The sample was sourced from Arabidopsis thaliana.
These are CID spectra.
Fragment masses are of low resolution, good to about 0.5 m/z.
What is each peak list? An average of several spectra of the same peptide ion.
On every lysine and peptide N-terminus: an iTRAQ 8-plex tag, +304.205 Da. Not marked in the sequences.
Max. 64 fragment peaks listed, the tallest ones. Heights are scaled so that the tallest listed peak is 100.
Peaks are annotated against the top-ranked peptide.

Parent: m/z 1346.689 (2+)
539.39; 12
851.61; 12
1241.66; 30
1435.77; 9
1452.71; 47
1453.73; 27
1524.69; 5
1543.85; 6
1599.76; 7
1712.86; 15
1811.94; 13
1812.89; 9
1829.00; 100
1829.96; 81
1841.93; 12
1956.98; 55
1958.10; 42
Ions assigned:
- 851.61: y4
- 1543.85: y10
- 1829.00: y13
- 539.39: b2
- 1452.71: b11
- 1599.76: b12
- 1712.86: b13
- 1841.93: b14
- 1956.98: b15
- 1811.94: y13-NH3
- 1435.77: b11-NH3
- 1453.73: b11 isotope
- 1812.89: y13-NH3 isotope
- 1829.96: y13 isotope
- 1958.10: b15 isotope
Possible identities:
* SFPLDGNNSTDFIEDWVK | 0.90
Molecular formula: C108[13C]14H182N28[15N]2O38; Share of listed intensity explained: 93%; Residues the ladder does not order: S1-F2, P3-D5, G6-N8, S9-D11, W16-K18